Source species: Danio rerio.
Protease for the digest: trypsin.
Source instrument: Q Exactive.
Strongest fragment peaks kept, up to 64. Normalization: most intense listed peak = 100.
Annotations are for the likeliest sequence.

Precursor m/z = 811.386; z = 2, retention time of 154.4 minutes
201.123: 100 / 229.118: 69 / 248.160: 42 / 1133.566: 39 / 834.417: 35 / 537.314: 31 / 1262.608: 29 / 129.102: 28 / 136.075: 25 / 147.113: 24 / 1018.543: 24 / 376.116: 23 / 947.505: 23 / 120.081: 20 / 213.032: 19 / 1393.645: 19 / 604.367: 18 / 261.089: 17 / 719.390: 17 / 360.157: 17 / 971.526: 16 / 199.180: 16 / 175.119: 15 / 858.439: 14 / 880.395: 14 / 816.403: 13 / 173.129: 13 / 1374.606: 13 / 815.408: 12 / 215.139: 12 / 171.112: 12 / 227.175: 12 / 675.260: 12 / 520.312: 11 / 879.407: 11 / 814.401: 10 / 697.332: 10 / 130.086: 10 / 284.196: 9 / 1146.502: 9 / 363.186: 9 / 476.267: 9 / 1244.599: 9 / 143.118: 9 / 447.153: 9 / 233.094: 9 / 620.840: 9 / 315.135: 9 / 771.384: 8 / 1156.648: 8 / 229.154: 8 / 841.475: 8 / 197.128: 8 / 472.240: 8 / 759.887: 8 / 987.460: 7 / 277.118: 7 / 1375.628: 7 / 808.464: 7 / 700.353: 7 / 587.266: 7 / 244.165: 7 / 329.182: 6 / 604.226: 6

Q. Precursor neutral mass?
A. The expression (m/z − 1.00728) × 2 evaluates to 1620.757 Da.

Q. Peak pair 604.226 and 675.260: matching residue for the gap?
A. The gap is 71.034, which matches alanine (A), residue mass 71.037.

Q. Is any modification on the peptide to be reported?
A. No.

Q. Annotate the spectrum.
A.
* 147.113 = y1 +K
* 248.160 = y2 +T
* 363.186 = y3 +D
* 476.267 = y4 +L
* 604.367 = y5 +K
* 719.390 = y6 +D
* 834.417 = y7 +D
* 947.505 = y8 +I
* 1018.543 = y9 +A
* 1133.566 = y10 +D
* 1262.608 = y11 +E
* 1393.645 = y12 +M
* 697.332 = y12^2
* 229.118 = b2 +DI
* 360.157 = b3 +M
* 604.226 = b5 +ED
* 675.260 = b6 +A
* 1146.502 = b10
* 1374.606 = b12 +LD
* 129.102 = y1-H2O
* 130.086 = y1-NH3
* 816.403 = y7-H2O
* 1244.599 = y11-H2O
* 1375.628 = y12-H2O
* 201.123 = a2
* 233.094 = internal ME-CO
* 261.089 = internal ME
* 376.116 = internal MED
* 447.153 = internal MEDA
* 472.240 = internal IDDK

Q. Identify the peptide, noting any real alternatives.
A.
1) DIMEDAIDDKLDTK (99%)

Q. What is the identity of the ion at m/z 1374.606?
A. m/z 1374.606, ion b12, the first 12 residues (DIMEDAIDDKLD), charge 1+.

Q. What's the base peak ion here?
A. That peak, m/z 201.123, is a2: the first 2 residues (DI), charge 1+, minus CO.

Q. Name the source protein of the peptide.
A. Syntaxin-binding protein 1 (stxbp1a, A0A0R4IQM9), residues 484 to 497.

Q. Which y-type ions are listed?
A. y1, y2, y3, y4, y5, y6, y7, y8, y9, y10, y11 and y12.